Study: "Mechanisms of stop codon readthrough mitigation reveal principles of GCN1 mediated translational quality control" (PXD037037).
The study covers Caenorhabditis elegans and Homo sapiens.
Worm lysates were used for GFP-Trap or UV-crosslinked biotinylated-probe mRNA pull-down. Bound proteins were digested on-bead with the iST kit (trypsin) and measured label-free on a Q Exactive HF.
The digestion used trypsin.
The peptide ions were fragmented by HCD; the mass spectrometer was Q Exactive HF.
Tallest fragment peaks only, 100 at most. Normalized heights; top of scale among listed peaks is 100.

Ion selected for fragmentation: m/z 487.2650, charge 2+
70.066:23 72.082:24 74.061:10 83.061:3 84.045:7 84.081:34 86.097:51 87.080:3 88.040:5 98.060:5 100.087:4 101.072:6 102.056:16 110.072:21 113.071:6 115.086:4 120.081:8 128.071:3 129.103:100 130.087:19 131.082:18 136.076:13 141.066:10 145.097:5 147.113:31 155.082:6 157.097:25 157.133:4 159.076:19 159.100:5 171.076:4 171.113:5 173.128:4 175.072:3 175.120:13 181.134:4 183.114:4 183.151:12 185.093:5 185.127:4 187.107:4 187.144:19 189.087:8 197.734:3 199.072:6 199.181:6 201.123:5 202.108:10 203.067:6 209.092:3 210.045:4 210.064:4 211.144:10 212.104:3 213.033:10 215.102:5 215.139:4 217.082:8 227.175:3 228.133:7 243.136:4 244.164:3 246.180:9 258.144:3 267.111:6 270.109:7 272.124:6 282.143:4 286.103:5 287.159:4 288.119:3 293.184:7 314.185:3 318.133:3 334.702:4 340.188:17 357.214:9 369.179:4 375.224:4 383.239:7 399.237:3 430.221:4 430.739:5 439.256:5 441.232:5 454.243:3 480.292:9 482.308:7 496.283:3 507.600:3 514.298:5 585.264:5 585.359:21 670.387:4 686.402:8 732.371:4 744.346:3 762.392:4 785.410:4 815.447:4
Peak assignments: 147.11 [y1], 246.18 [y2], 375.22 [y3], 585.36 [y5], 293.18 [y5^2], 686.40 [y6], 815.45 [y7], 159.08 [b2], 288.12 [b3], 129.10 [y1-18], 130.09 [y1-17], 357.21 [y3-18], 334.70 [y6-18^2], 141.07 [b2-18], 270.11 [b3-18], 131.08 [a2], 340.19 [int. PIE], 439.26 [int. PIEV], 441.23 [int. ETPI], 70.07 [imm(P)], 72.08 [imm(V)], 74.06 [imm(T)], 84.05 [imm(E-18)], 84.08 [imm(K-17)], 86.10 [imm(L/I)], 102.06 [imm(E)]
Proposed sequence: ASETPIEVK (confidence 99%)
Modified residues: none
Formula: C42H72N10O16
Calculated monoisotopic mass: 972.5128 Da
Cleavages seen: 6 of 8
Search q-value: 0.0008
Source protein: Uncharacterized protein F44E2.8 (F44E2.8, P34438)
Location: 107-115
Taxon: Caenorhabditis elegans
Order taken from the database: A1-S2, P5-I6